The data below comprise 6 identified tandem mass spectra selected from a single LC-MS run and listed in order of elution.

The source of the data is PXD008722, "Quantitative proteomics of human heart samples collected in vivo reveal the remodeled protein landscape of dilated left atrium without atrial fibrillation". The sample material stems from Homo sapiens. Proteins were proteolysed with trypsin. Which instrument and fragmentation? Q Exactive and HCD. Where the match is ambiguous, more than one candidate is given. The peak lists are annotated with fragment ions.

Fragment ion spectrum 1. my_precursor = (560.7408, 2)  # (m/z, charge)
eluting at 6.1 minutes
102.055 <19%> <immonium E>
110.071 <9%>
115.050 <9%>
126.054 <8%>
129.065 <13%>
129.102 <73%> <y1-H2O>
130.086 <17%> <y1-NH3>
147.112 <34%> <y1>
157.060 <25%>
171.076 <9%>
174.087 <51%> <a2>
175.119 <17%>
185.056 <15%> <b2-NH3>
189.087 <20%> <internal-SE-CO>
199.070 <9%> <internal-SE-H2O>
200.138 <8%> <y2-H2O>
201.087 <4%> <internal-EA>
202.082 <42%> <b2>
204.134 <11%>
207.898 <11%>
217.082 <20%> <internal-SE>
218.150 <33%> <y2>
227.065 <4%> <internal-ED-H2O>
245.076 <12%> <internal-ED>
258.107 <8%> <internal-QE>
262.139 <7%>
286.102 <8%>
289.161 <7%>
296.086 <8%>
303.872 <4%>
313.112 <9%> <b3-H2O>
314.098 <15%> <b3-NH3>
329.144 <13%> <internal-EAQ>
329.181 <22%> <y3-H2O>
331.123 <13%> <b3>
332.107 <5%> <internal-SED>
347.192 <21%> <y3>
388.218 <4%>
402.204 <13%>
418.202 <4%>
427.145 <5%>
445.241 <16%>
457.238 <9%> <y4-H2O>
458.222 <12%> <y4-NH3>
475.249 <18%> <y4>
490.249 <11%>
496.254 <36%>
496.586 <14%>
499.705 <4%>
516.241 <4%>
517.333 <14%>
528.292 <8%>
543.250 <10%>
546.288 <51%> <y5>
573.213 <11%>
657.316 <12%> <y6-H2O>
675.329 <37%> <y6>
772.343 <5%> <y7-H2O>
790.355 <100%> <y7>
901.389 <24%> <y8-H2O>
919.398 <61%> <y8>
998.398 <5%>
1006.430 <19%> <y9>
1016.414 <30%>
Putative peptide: NSEDEAQEAK (99%)
Formula: C43H69N13O22; Monoisotopic mass: 1119.4680 Da; Source protein: NBAS subunit of NRZ tethering complex (NBAS, A2RRP1)

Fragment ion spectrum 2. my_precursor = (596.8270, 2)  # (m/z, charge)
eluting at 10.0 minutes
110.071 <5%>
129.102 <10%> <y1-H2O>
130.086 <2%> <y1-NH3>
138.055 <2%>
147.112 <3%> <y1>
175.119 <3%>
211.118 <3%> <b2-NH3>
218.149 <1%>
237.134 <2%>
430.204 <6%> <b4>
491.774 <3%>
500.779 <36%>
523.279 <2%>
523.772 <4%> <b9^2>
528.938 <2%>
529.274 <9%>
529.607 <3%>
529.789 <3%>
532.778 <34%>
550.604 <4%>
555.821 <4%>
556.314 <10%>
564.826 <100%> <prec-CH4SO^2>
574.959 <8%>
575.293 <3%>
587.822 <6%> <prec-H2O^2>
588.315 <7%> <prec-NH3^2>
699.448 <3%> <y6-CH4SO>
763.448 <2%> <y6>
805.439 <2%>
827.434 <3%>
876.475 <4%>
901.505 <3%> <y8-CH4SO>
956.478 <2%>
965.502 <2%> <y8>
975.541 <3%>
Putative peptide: ARSDM[Oxidation]LLSRK (90%)
Formula: C48H89N17O16S; Monoisotopic mass: 1191.6394 Da; Source protein: Protein NipSnap homolog 2 (NIPSNAP2, O75323)

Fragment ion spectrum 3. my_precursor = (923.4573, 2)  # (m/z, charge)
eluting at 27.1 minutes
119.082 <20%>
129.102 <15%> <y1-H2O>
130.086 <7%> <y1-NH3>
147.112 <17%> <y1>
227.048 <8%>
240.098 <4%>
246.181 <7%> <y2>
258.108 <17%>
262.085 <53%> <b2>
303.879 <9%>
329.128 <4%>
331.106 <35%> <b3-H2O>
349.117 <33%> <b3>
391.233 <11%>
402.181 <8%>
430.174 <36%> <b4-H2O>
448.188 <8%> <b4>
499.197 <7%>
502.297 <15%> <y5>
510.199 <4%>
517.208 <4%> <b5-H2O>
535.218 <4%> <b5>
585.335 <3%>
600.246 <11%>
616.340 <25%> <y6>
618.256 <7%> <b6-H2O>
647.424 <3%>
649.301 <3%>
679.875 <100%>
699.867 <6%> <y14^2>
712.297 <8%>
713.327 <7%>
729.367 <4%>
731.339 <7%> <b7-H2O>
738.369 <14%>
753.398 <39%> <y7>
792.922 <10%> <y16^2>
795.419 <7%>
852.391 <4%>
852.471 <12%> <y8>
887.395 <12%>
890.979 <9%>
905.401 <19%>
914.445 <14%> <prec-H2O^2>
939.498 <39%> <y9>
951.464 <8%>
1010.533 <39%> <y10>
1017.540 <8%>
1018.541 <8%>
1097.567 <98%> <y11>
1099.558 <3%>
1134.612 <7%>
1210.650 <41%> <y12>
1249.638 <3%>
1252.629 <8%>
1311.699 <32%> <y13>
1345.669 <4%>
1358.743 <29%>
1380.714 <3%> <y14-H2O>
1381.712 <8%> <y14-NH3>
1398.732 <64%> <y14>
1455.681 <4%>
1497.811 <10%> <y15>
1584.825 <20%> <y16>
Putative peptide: TC[Carbamidomethyl]SVSTLSASVHNGAQVK (99%)
Formula: C75H128N24O28S; Monoisotopic mass: 1844.9051 Da; Source protein: Protein TANC1 (TANC1, Q9C0D5)

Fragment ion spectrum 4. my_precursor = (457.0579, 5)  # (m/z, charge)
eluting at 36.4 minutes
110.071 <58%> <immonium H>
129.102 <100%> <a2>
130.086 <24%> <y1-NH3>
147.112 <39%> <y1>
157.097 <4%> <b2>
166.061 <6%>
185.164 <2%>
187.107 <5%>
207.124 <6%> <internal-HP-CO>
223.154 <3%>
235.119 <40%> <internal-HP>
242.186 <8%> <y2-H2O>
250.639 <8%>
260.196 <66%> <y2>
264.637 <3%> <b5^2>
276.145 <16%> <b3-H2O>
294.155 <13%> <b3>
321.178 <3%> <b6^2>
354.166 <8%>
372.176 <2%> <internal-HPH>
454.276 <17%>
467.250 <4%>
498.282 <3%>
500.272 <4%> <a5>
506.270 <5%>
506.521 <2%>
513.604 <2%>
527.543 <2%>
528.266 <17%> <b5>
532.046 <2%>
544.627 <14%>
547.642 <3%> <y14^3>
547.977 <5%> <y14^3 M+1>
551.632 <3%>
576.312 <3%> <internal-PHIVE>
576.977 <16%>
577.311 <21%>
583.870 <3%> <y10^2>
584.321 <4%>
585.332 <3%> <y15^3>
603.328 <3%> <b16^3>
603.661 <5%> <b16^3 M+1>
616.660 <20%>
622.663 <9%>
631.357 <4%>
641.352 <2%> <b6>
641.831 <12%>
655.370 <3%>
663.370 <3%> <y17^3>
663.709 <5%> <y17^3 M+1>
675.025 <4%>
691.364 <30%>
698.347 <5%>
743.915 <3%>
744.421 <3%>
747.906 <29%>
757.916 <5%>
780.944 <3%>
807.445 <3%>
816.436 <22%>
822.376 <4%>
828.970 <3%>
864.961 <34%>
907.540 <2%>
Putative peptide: GVHPHIVEMDRRPGIIVDLK (90%)
Formula: C101H169N31O27S; Monoisotopic mass: 2280.2525 Da; Source protein: Nebulette (NEBL, O76041)

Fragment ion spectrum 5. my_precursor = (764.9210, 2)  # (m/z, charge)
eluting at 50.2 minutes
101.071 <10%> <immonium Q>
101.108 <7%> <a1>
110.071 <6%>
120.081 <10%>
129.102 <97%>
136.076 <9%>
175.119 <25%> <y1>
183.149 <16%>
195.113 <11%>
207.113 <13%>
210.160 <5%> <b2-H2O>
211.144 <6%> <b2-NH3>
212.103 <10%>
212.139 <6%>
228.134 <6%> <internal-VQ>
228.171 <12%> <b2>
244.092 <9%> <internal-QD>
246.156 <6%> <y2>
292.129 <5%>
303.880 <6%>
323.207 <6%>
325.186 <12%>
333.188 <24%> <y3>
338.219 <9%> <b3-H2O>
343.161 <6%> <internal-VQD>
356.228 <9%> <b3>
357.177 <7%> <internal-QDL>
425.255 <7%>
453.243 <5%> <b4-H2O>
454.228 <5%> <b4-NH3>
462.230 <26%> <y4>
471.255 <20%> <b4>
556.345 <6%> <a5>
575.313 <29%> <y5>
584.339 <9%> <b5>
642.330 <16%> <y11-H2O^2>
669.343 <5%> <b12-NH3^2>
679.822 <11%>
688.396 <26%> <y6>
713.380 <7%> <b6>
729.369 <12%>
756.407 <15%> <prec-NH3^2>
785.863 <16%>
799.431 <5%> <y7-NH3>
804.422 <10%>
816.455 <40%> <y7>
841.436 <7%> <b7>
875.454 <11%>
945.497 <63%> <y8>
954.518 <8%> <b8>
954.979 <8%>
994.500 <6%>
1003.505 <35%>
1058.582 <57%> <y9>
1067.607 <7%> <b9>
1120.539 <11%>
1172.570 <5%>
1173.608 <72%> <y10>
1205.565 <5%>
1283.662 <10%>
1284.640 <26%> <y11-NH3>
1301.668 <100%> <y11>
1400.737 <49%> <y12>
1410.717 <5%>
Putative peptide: KVQDLEQLIESAR (99%)
Formula: C65H113N19O23; Monoisotopic mass: 1527.8257 Da; Source protein: Small G protein signaling modulator 1 (SGSM1, Q2NKQ1)

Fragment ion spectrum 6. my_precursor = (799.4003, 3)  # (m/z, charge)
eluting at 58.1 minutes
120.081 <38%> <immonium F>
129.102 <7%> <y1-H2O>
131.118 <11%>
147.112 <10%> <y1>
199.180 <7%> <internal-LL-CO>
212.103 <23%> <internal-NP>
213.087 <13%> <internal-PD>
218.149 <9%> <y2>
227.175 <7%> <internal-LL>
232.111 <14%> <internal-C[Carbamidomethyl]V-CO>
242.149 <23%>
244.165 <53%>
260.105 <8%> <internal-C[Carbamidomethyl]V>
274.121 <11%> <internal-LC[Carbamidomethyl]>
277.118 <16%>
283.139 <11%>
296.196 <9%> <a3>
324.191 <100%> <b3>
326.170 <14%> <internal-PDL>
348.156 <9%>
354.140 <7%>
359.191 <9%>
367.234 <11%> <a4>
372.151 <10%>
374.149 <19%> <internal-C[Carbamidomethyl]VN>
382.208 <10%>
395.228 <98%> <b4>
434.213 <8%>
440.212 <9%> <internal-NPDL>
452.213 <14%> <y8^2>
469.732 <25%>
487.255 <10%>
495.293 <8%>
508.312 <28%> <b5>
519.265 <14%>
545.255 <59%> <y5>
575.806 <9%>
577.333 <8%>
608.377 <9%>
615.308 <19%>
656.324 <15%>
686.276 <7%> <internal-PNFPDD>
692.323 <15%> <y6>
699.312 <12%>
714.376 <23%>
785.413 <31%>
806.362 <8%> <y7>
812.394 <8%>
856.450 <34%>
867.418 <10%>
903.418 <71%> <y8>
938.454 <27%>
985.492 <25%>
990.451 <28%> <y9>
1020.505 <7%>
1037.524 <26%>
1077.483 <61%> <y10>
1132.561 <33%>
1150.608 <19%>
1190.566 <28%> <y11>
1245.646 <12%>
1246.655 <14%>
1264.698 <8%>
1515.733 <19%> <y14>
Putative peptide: [Gln->pyro-Glu]-QVLALC[Carbamidomethyl]VNPDLLSSPNFPDDAK (99%)
Formula: C106H166N26O35S; Monoisotopic mass: 2395.1730 Da; Source protein: Alanine aminotransferase 1 (GPT, P24298)